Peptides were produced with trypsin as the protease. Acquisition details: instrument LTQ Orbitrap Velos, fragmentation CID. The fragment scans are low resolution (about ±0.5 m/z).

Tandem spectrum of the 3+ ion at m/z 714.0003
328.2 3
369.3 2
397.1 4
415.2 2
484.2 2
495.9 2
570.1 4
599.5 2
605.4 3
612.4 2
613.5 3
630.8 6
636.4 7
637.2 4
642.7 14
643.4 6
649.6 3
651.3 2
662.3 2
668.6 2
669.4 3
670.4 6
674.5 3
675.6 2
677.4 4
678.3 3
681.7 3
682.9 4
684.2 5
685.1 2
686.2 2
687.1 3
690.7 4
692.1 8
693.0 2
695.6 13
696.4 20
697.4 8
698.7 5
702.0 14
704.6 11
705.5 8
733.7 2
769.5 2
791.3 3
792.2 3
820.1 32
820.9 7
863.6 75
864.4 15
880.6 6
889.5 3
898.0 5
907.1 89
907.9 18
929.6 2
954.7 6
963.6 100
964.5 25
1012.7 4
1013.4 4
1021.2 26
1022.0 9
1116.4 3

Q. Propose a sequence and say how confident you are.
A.
1. VDLSSGDIAYEGIDDEDAKK, very strong, 99%

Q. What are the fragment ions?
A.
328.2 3 unassigned
369.3 2 unassigned
397.1 4 b4-H2O
415.2 2 b4
484.2 2 unassigned
495.9 2 unassigned
570.1 4 unassigned
599.5 2 unassigned
605.4 3 unassigned
612.4 2 unassigned
613.5 3 unassigned
630.8 6 unassigned
636.4 7 unassigned
637.2 4 unassigned
642.7 14 y18^3+
643.4 6 unassigned
649.6 3 unassigned
651.3 2 unassigned
662.3 2 unassigned
668.6 2 unassigned
669.4 3 unassigned
670.4 6 unassigned
674.5 3 unassigned
675.6 2 unassigned
677.4 4 y12^2+
678.3 3 unassigned
681.7 3 unassigned
682.9 4 unassigned
684.2 5 unassigned
685.1 2 unassigned
686.2 2 unassigned
687.1 3 unassigned
690.7 4 unassigned
692.1 8 unassigned
693.0 2 unassigned
695.6 13 unassigned
696.4 20 unassigned
697.4 8 unassigned
698.7 5 unassigned
702.0 14 unassigned
704.6 11 unassigned
705.5 8 unassigned
733.7 2 unassigned
769.5 2 unassigned
791.3 3 y14^2+
792.2 3 unassigned
820.1 32 y15^2+ or y7
820.9 7 unassigned
863.6 75 y16^2+
864.4 15 unassigned
880.6 6 unassigned
889.5 3 unassigned
898.0 5 unassigned
907.1 89 y17^2+
907.9 18 unassigned
929.6 2 unassigned
954.7 6 unassigned
963.6 100 y18^2+
964.5 25 unassigned
1012.7 4 unassigned
1013.4 4 unassigned
1021.2 26 y19^2+
1022.0 9 unassigned
1116.4 3 unassigned

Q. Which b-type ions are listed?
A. b4.

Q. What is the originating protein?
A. Aldehyde ferredoxin oxidoreductase (FQA18_12340, A0A6C0UVN9), residues 14 to 33 (other genes whose proteins hold it: 1).

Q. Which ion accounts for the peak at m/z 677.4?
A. Ion y12^2+ is the peak at m/z 677.4: the last 12 residues (AYEGIDDEDAKK), charge 2+.

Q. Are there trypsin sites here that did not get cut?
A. 1 found, after K19.